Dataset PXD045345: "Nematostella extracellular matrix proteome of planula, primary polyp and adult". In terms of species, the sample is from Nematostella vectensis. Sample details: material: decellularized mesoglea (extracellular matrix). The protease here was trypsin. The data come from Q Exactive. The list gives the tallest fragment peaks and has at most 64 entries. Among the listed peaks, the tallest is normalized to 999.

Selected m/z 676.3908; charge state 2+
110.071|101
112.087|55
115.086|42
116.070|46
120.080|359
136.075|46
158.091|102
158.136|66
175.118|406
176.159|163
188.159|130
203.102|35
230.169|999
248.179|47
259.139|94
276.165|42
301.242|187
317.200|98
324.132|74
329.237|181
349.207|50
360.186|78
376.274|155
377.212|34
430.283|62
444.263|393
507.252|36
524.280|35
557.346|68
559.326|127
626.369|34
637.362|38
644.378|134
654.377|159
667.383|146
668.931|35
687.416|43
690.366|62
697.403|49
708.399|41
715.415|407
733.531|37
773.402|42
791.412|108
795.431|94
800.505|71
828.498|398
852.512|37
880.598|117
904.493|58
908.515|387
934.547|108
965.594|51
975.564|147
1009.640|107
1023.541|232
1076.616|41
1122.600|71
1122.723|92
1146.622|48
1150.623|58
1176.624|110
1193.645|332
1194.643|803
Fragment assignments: 112.087 = imm(R-17), 120.080 = imm(F), 158.091 = y1-17, 175.118 = y1, 203.102 = int TT, 230.169 = intact tag, 259.139 = y2-17, 276.165 = y2, 301.242 = a1, 329.237 = b1, 360.186 = y3-17, 377.212 = y3, 444.263 = b2, 507.252 = y4-17, 524.280 = y4, 557.346 = b3, 626.369 = b4-18, 637.362 = y5, 644.378 = b4, 667.383 = p-18(2+), 687.416 = a5, 697.403 = b5-18, 708.399 = y6, 715.415 = b5, 795.431 = y7, 800.505 = a6, 828.498 = b6, 908.515 = y8, 975.564 = b7, 1023.541 = y9, 1076.616 = b8
Rank 1: (+229.16)-VDLSALFTTR (prob. 99%)
Modifications: a TMT 6/10/11-plex tag on the N-terminus
Chemical formula: C58[13C]4H103N14[15N]O18
Monoisotopic mass: 1350.7710 Da
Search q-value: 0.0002
From protein: Gelsolin-like domain-containing protein (NEMVEDRAFT_v1g192951, A7SS67)
Species: Nematostella vectensis
Measured neutral mass: 1350.767 Da